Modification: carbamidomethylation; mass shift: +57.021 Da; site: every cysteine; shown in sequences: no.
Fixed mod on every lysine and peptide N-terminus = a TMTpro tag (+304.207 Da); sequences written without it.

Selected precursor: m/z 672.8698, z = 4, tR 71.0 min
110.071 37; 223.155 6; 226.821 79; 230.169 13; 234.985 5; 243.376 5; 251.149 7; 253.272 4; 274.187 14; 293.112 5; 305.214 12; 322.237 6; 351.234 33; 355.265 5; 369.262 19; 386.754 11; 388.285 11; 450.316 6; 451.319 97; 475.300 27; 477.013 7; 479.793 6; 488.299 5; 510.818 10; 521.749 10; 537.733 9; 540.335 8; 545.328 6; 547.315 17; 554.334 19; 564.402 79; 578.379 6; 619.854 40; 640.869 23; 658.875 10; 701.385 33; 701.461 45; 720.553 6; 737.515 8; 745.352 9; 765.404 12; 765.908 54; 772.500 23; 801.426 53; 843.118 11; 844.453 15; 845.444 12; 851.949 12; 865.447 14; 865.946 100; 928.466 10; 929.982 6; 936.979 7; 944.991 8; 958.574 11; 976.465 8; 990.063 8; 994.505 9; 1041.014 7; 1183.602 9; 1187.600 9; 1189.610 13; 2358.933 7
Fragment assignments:
- y1 +K, 451.319
- y2 +L, 564.402
- y3 +H, 701.461
- y3++, 351.234
- y4 +A, 772.500
- y4++, 386.754
- y5 +W, 958.574
- y5++, 479.793
- b1 +K, 737.515
- b1++, 369.262
- b3++ +PD, 475.300
- b4++ +A, 510.818
- b5++ +S, 554.334
- b6++ +M, 619.854
- b7++ +Y, 701.385
- b8++ +E, 765.908
- b9++ +A, 801.426
- b10++ +E, 865.946
- b12++ +WA, 994.505
- b5-H2O++, 545.328
- internal HL-CO, 223.155
- internal HL, 251.149
- internal YE, 293.112
- Imm-H, 110.071
- intact tag, 305.214
Suggested sequence: KPDASMYEAEWAHLK (almost certain, 99%)
Modified residues: only the fixed ones; Matched intensity: 64%; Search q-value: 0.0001; From protein: Lysine 2,3-aminomutase (kamA, Q6MI32); Location: 405-419; Observed mass: 2687.450 Da

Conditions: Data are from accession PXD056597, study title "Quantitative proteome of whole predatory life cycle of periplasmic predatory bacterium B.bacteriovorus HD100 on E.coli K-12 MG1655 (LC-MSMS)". Material from Bdellovibrio bacteriovorus HD100 was analysed. Experimental condition: strain: HD100 and K-12 MG1655; material: cell pellet; genotype: wild type; medium: Ca/HEPES buffer. Peptides were produced with trypsin as the protease. The instrument in this experiment was Orbitrap Fusion Lumos.